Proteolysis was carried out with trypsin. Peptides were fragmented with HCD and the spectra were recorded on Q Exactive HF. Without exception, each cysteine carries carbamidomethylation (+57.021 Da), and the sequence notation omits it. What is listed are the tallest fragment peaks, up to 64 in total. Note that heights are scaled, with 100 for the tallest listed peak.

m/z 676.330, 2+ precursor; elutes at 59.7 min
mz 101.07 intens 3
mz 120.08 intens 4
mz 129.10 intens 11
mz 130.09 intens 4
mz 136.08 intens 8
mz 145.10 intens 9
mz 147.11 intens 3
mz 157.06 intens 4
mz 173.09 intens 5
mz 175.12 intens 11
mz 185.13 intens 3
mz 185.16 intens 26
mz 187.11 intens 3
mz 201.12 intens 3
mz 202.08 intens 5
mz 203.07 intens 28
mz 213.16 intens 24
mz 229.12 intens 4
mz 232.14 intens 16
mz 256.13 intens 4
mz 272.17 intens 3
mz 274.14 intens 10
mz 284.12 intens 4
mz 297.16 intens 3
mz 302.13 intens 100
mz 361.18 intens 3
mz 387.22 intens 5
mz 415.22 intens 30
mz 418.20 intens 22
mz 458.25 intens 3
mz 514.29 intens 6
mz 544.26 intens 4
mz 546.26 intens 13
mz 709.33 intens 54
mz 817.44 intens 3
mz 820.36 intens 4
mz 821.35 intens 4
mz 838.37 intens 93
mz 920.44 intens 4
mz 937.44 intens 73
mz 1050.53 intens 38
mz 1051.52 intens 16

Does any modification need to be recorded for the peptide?
No, there is none to report.

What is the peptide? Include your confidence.
SDVLVEYQGEGR
Assignment confidence: secure

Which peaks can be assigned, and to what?
imm(Q) (101.07) | imm(Y) (136.08) | y1 (175.12) | VL-CO internal (185.16) | VE-CO internal (201.12) | b2 (203.07) | VL internal (213.16) | VE internal (229.12) | y2 (232.14) | a3 (274.14) | b3-H2O (284.12) | b3 (302.13) | y3 (361.18) | a4 (387.22) | b4 (415.22) | y4 (418.20) | b5 (514.29) | y5 (546.26) | y6 (709.33) | y7-H2O (820.36) | y7 (838.37) | y8 (937.44) | y9 (1050.53)